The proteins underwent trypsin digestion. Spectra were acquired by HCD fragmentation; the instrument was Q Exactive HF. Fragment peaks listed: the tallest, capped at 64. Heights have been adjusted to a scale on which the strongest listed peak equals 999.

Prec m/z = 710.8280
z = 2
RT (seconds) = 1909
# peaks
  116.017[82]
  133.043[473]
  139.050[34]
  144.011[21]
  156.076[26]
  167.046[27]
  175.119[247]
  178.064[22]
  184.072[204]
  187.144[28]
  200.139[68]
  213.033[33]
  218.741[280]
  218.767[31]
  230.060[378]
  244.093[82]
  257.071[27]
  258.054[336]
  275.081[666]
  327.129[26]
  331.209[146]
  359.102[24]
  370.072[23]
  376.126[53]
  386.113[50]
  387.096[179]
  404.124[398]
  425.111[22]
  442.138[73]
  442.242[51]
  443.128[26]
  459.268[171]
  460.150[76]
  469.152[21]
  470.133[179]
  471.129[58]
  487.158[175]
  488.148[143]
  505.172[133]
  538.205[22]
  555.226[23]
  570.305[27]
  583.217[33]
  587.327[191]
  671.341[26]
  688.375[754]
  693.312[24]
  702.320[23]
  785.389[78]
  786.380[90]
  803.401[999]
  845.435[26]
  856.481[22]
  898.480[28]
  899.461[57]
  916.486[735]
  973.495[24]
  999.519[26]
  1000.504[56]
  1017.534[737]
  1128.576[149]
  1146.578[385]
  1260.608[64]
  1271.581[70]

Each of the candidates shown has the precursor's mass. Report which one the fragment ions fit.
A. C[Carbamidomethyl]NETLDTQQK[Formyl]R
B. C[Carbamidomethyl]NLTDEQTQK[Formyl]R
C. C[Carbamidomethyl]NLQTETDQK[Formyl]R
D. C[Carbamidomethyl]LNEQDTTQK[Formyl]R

A, sequence C[Carbamidomethyl]NETLDTQQK[Formyl]R.

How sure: very likely
Assignments:
  133.04 a1
  175.12 y1
  244.09 internal-NE
  257.07 b2-H2O
  258.05 b2-NH3
  275.08 b2
  331.21 y2
  376.13 a3
  386.11 b3-H2O
  387.10 b3-NH3
  404.12 b3
  442.24 y3-NH3
  459.27 y3
  487.16 b4-H2O
  488.15 b4-NH3
  505.17 b4
  570.31 y4-NH3
  587.33 y4
  688.38 y5
  702.32 prec-NH3^2
  785.39 y6-H2O
  786.38 y6-NH3
  803.40 y6
  898.48 y7-H2O
  899.46 y7-NH3
  916.49 y7
  999.52 y8-H2O
  1000.50 y8-NH3
  1017.53 y8
  1128.58 y9-H2O
  1146.58 y9
  1260.61 y10